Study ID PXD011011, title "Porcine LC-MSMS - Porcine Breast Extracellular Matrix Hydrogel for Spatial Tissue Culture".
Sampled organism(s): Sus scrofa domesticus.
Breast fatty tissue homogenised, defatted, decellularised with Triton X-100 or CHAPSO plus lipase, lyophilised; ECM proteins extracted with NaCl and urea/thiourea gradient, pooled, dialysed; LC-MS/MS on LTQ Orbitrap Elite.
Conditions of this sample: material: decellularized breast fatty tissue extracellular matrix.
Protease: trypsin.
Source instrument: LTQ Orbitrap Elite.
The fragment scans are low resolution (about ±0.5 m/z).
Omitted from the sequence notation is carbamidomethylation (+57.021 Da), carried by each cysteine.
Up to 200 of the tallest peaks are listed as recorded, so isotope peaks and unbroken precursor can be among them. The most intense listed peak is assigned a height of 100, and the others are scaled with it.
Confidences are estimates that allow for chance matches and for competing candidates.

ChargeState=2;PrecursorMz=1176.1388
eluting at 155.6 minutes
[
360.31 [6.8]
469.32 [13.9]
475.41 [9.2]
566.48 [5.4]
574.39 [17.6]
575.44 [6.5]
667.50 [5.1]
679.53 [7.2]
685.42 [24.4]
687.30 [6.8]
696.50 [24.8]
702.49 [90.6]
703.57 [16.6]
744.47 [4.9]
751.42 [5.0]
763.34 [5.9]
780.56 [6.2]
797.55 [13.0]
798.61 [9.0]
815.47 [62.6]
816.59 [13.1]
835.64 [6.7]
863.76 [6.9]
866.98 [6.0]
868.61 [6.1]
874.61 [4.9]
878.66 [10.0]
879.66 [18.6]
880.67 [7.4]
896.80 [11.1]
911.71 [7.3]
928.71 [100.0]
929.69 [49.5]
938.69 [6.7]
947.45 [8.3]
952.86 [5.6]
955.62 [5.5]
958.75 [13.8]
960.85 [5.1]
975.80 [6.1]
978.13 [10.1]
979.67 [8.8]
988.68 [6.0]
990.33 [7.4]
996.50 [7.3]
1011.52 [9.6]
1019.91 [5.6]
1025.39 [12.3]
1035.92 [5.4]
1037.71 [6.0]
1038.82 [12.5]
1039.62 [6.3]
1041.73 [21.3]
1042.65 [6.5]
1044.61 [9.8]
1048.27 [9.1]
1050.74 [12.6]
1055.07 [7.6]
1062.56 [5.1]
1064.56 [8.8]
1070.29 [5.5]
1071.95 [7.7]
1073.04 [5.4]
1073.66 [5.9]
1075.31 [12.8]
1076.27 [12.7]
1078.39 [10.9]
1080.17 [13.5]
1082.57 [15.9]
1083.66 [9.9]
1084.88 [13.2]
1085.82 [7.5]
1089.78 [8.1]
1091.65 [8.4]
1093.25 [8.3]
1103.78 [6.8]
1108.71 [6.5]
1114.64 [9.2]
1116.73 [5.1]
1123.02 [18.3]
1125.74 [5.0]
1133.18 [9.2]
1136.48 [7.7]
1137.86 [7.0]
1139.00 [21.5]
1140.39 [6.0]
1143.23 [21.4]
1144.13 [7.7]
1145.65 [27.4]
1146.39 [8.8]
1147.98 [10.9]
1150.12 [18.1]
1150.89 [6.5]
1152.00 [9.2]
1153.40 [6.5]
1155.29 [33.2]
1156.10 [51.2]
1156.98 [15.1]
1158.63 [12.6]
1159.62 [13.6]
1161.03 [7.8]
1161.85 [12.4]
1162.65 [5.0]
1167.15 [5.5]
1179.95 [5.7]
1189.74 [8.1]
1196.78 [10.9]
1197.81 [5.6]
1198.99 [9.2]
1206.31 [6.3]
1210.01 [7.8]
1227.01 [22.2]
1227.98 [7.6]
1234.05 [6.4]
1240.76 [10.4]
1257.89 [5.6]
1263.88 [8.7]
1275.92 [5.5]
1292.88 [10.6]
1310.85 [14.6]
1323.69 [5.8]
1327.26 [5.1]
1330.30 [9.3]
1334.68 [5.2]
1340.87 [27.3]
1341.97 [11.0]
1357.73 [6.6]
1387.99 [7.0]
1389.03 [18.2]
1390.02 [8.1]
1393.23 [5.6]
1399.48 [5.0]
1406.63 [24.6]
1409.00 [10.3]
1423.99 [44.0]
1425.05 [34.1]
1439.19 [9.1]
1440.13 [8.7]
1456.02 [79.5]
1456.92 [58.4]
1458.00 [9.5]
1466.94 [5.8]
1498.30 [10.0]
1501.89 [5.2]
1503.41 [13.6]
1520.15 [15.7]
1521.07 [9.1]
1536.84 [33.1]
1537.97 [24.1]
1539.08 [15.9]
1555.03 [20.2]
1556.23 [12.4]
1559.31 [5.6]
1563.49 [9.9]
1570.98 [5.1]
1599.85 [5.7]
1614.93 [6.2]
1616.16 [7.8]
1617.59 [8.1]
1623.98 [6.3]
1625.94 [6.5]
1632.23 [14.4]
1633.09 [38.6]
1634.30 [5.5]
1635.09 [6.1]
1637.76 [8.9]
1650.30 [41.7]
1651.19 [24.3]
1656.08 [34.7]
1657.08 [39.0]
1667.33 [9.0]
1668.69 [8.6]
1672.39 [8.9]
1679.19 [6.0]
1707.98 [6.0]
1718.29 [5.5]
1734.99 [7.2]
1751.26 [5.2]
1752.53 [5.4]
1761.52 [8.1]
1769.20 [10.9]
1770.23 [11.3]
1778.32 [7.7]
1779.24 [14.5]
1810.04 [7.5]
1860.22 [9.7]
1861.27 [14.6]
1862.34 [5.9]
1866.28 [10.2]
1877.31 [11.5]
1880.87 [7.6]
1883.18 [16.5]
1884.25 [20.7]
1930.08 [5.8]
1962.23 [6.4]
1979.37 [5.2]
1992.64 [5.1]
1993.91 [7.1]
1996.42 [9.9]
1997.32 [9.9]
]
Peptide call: NQIINLTVDNANILIQVDNAR (prob. 0.99)
Chemical formula: C100H171N31O34; Matched intensity: 52%; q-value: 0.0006; Neutral mass: 2350.263 Da; Order taken from the database: N1-I3, N19-R21
Peak labels: 360.31 is y(3); 475.41 is y(4); 574.39 is y(5); 702.49 is y(6); 815.47 is y(7); 928.71 is y(8); 1041.73 is y(9); 1156.10 is y(10); 1227.01 is y(11); 1340.87 is y(12); 1456.02 is y(13); 1555.03 is y(14); 1656.08 is y(15); 1769.20 is y(16); 1883.18 is y(17); 1996.42 is y(18); 469.32 is b(4); 696.50 is b(6); 797.55 is b(7); 896.80 is b(8); 1125.74 is b(10); 1196.78 is b(11); 1310.85 is b(12); 1423.99 is b(13); 1536.84 is b(14); 1650.30 is b(15); 1778.32 is b(16); 1877.31 is b(17); 685.42 is y(6)-NH3; 911.71 is y(8)-NH3; 1137.86 is y(10)-H2O; 1751.26 is y(16)-H2O; 566.48 is b(5)-NH3; 679.53 is b(6)-NH3; 780.56 is b(7)-NH3; 878.66 is b(8)-H2O; 879.66 is b(8)-NH3; 1108.71 is b(10)-NH3; 1292.88 is b(12)-H2O; 1633.09 is b(15)-NH3; 1860.22 is b(17)-NH3; 868.61 is a(8); 575.44 is y(5) M+1; 703.57 is y(6) M+1; 816.59 is y(7) M+1; 880.67 is b(8)-NH3 M+1; 929.69 is y(8) M+1; 1042.65 is y(9) M+1; 1156.98 is y(10) M+1; 1197.81 is b(11) M+1; 1227.98 is y(11) M+1; 1341.97 is y(12) M+1; 1425.05 is b(13) M+1; 1456.92 is y(13) M+1; 1537.97 is b(14) M+1; 1556.23 is y(14) M+1; 1651.19 is b(15) M+1; 1657.08 is y(15) M+1; 1770.23 is y(16) M+1; 1884.25 is y(17) M+1; 1997.32 is y(18) M+1